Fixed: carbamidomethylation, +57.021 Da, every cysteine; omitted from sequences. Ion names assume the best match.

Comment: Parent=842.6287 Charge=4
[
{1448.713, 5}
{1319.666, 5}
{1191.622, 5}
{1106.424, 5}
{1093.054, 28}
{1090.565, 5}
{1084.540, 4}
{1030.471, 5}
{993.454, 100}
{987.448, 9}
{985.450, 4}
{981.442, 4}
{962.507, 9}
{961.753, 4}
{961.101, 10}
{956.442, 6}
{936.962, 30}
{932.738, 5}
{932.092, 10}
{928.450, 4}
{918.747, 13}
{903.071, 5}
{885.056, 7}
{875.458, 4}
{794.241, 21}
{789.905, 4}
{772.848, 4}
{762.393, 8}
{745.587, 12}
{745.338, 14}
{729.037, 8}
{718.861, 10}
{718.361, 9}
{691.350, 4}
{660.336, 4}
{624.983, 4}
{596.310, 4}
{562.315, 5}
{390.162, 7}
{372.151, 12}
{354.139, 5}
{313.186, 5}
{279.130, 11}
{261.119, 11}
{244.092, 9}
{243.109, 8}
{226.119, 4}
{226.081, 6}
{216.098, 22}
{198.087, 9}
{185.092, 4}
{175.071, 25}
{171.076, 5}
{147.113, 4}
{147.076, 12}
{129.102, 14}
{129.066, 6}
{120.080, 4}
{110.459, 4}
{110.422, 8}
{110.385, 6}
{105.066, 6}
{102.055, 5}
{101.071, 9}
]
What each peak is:
147.113	y1 +K
562.315	y4 +QMR
691.350	y5 +E
762.393	y6 +A
962.507	y8 +SL
1090.565	y9 +Q
1191.622	y10 +T
596.310	y10++
1319.666	y12 +GA
660.336	y12++
1448.713	y13 +E
936.962	y18++
624.983	y18+++
1093.054	y21++ +PSK
729.037	y21+++
903.071	y25+++
932.092	y26+++ +S
961.101	y27+++ +S
993.454	y28+++ +P
175.071	b2 +SS
390.162	b4 +SQ
129.102	y1-H2O
928.450	y18-NH3++
1084.540	y21-NH3++
244.092	b3-H2O
372.151	b4-H2O
147.076	a2
129.066	GA internal
185.092	PS internal
198.087	SQ-H2O internal
216.098	SQ internal
226.119	QP internal
313.186	PSK internal
101.071	immonium Q
102.055	immonium E
Possible peptides: {"SSSQPSSCCSDPSKPGGNVEGATQSLAEQMRK": "99%"}
Theoretical neutral mass: 3366.4875 Da
Bond coverage: 16 of 31
Protein: Sequestosome-1 (SQSTM1, Q13501)
Residues: 282-313
Neutral mass: 3366.486 Da
Stretches of unproven order: S3-Q4, C8-D11, P12-K14, P15-V19, G21-A22, S25-L26, Q29-R31

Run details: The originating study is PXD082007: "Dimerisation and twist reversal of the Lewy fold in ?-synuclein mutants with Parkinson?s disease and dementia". The sample originates from Homo sapiens. The digest was prepared with trypsin. Frag. method: HCD.